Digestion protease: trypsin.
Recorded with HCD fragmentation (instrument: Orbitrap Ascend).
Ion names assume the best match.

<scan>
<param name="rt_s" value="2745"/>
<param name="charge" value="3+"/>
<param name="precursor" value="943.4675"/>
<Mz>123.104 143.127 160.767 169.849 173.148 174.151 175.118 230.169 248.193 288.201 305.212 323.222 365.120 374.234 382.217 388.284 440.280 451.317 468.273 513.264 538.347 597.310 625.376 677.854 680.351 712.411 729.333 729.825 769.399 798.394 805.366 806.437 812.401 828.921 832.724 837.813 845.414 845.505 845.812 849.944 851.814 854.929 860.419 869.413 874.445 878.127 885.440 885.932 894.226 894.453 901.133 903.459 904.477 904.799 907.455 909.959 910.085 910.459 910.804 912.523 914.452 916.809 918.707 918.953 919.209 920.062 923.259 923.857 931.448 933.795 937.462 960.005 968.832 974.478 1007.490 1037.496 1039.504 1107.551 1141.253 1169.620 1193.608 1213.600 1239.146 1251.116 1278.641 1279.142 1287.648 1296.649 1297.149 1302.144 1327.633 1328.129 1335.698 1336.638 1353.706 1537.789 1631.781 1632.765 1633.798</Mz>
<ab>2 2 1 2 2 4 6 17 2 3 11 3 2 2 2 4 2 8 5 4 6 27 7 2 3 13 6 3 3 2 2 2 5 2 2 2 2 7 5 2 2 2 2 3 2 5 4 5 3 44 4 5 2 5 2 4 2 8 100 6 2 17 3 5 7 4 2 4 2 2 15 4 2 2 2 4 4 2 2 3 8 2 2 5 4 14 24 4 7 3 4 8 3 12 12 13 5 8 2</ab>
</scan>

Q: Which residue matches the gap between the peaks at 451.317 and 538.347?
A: It works out to 87.030, which fits serine (S) (residue mass 87.032).

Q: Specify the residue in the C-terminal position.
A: K, lysine.

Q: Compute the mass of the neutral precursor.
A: M = (m/z − 1.00728) × 3 = 2827.381 Da.

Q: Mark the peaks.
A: tag ion = 305.21, a1 = 440.28, y1 = 451.32, b1 = 468.27, b6++ = 513.26, y2 = 538.35, b8-H3PO4++ = 597.31, y3 = 625.38, y4 = 712.41, b10-H2O++ = 729.33, b10-NH3++ = 729.83, y12++ = 769.40, b4 = 812.40, b13-H3PO4++ = 845.41, parent-H3PO4+++ = 910.80, y6 = 912.52, parent-H2O+++ = 937.46, y16-H3PO4++ = 960.01, y8 = 1169.62, b8-H3PO4 = 1193.61, y10-H2O = 1335.70, y10 = 1353.71, y12 = 1537.79

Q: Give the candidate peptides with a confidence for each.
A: (tmtpro)-YNTEGRVS(ph)PSPSQESLSSSK(tmtpro)
How sure: 0.99

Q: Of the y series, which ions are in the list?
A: y1, y2, y3, y4, y6, y8, y10 and y12.